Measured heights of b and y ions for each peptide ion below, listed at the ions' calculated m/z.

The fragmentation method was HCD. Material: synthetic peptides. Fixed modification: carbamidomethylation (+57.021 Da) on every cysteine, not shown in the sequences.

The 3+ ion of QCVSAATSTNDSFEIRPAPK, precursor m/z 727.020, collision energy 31
147.113 360 y1, 244.166 519 y2, 289.096 390 b2, 388.165 120 b3, 412.255 250 y4, 522.795 90 y9 2+, 568.357 220 y5, 637.330 100 y11 2+,
681.441 250 y6, 687.854 220 y12 2+, 731.370 390 y13 2+, 781.894 779 y14 2+, 810.483 270 y7, 817.413 769 y15 2+, 852.931 440 y16 2+, 896.447 999 y17 2+,
945.981 380 y18 2+, 957.552 280 y8, 1044.584 360 y9, 1159.611 100 y10, 1273.654 230 y11

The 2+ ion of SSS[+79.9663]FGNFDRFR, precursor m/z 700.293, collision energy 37
175.071 120 b2, 175.119 819 y1, 322.187 559 y2, 370.696 80 y5 2+, 427.717 150 y6 2+, 456.228 400 y7 2+, 478.288 879 y3, 529.762 999 y8 2+,
740.384 60 y5, 854.427 230 y6, 911.448 100 y7, 1058.517 90 y8

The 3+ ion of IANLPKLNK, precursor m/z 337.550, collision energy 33
147.113 200 y1, 185.128 50 b2, 261.156 290 y2, 299.171 90 b3, 300.197 120 y5 2+, 356.739 40 y6 2+, 374.240 410 y3, 413.761 20 y7 2+,
449.279 30 y8 2+, 502.335 150 y4, 599.388 999 y5, 637.403 30 b6, 712.472 140 y6, 826.515 20 y7

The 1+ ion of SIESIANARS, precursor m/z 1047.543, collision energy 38
201.123 989 b2, 262.151 110 y2, 330.166 629 b3, 333.188 190 y3, 417.198 589 b4, 447.231 80 y4, 518.268 130 y5, 530.282 60 b5,
601.319 60 b6, 631.352 170 y6, 715.362 30 b7, 718.384 380 y7, 786.399 50 b8, 942.500 170 b9, 960.511 999 y9

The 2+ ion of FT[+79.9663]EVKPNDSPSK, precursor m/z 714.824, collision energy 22
147.113 40 y1, 331.198 180 y3, 418.230 909 y4, 458.132 60 b3, 550.783 300 y10 2+, 557.201 360 b4, 685.296 160 b5, 744.352 999 y7,
872.447 390 y8, 971.516 280 y9, 1011.418 509 b8, 1098.450 90 b9

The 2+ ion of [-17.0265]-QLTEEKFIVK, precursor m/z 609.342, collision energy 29
147.113 999 y1, 225.123 70 b2, 246.181 639 y2, 326.171 310 b3, 359.265 160 y3, 382.239 40 y6 2+, 446.761 70 y7 2+, 455.214 140 b4,
486.755 10 b8 2+, 497.284 609 y8 2+, 506.334 270 y4, 553.826 40 y9 2+, 584.256 160 b5, 634.429 340 y5, 712.351 80 b6, 763.471 420 y6,
859.420 490 b7, 892.514 220 y7, 972.504 509 b8, 993.562 100 y8, 1071.572 230 b9

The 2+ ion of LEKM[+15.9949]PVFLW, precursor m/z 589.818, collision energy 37
205.097 999 y1, 243.134 130 b2, 308.162 20 b5 2+, 318.181 320 y2, 357.696 50 b6 2+, 371.229 130 b3, 431.231 20 b7 2+, 465.250 20 y3,
518.264 200 b4, 615.317 30 b5, 661.371 60 y5, 861.454 140 b7, 936.501 30 y7, 974.538 30 b8, 1065.544 10 y8

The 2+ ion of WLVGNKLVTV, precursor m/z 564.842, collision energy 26
118.086 130 y1, 219.134 509 y2, 300.171 669 b2, 399.239 130 b3, 406.245 20 b7 2+, 506.303 70 b9 2+, 673.424 30 y6, 698.398 30 b6,
730.446 410 y7, 811.482 170 b7, 829.514 999 y8, 910.551 390 b8, 942.598 170 y9, 1011.599 210 b9

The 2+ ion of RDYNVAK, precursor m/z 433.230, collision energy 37
147.113 240 y1, 218.150 150 y2, 272.135 110 b2, 275.124 20 b4 2+, 435.199 170 b3, 549.242 999 b4, 648.310 250 b5, 719.347 80 b6

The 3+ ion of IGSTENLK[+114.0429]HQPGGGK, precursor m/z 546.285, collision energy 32
147.113 20 y1, 171.113 110 b2, 204.134 40 y2, 258.145 10 b3, 261.156 40 y3, 318.177 30 y4, 340.677 20 y7 2+, 415.230 410 y5,
461.746 20 y8 2+, 518.288 30 y9 2+, 543.289 50 y6, 575.310 90 y10 2+, 602.278 20 b6, 639.831 90 y11 2+, 680.347 140 y7, 690.355 140 y12 2+,
733.871 300 y13 2+, 762.382 999 y14 2+, 922.485 80 y8, 1035.569 30 y9, 1149.612 30 y10

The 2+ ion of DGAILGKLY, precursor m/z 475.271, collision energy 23
173.056 210 b2, 182.081 190 y1, 244.093 809 b3, 295.165 50 y2, 353.729 120 y6 2+, 357.177 460 b4, 389.247 20 y7 2+, 423.260 30 y3,
470.261 150 b5, 480.282 619 y4, 527.282 20 b6, 593.366 999 y5, 655.377 50 b7, 706.450 390 y6, 768.461 220 b8, 777.487 30 y7

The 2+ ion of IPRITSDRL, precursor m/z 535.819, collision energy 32
288.203 114 y2, 367.245 25 b3, 430.751 25 y7 2+, 470.272 76 b8 2+, 479.277 999 y8 2+, 591.310 38 y5, 704.394 51 y6, 783.436 126 b7

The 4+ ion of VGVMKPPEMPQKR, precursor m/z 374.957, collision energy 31
157.097 100 b2, 175.119 120 y1, 256.166 20 b3, 264.666 170 y4 2+, 303.214 40 y2, 328.176 30 y8 3+, 330.187 60 y5 2+, 431.272 80 y3,
443.234 330 y7 2+, 466.585 20 y12 3+, 491.761 999 y8 2+, 528.325 539 y4, 555.808 60 y9 2+, 621.328 30 y10 2+, 659.366 130 y5, 788.408 70 y6,
885.461 180 y7, 982.514 100 y8